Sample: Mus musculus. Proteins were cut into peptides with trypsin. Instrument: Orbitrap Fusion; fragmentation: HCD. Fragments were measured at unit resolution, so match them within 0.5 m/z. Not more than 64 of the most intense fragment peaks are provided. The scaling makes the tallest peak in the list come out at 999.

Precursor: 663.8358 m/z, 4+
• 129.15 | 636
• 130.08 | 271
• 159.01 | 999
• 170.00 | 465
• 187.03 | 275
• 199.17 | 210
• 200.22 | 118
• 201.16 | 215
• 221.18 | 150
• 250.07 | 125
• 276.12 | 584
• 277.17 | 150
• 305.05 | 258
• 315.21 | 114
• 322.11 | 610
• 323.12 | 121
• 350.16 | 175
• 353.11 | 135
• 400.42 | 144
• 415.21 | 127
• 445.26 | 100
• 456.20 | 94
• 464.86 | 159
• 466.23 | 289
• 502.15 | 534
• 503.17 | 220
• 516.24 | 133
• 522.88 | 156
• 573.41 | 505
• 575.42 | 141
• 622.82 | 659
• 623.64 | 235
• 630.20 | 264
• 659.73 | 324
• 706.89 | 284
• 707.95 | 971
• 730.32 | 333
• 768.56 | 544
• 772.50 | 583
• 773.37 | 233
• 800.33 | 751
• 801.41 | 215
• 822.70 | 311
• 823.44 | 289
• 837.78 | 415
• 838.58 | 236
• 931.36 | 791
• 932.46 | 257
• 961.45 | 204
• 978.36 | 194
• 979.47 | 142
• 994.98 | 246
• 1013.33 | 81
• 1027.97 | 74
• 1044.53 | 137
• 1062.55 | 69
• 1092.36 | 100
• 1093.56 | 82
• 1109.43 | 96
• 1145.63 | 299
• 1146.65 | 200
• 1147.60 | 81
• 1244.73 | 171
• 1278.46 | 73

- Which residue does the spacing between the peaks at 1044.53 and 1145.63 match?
  Spacing 101.10 -> threonine (T), residue mass 101.05.

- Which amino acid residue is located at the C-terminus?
  Residue: arginine (R).

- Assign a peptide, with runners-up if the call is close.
  WYDAKEANMEGIVTIMGLKPETR (99%)

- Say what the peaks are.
  - 159.01: W immonium
- 276.12: y2
- 322.11: a2
- 350.16: b2
- 466.23: y8^2 or y13-H2O^3
- 502.15: y4
- 503.17: y4 isotope
- 522.88: y9^2
- 573.41: y10^2
- 622.82: y11^2
- 630.20: y5
- 707.95: y13^2
- 730.32: y20^3
- 768.56: y21^3
- 772.50: y14^2
- 800.33: y7
- 801.41: y7 isotope
- 822.70: y22^3
- 837.78: y15^2
- 931.36: y8
- 932.46: y8 isotope
- 978.36: b8
- 979.47: b8 isotope
- 994.98: y18^2
- 1044.53: y9
- 1092.36: b9-NH3
- 1093.56: b9-NH3 isotope
- 1109.43: b9
- 1145.63: y10
- 1146.65: y10 isotope
- 1244.73: y11
- 1278.46: b11-NH3

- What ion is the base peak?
  m/z 159.01 is labelled W immonium, which refers to the immonium ion of tryptophan.

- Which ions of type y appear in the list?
  y2, y4, y5, y7, y8, y9, y10, y11, y13, y14, y15, y18, y20, y21 and y22.

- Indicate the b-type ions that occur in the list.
  b2, b8 and b9.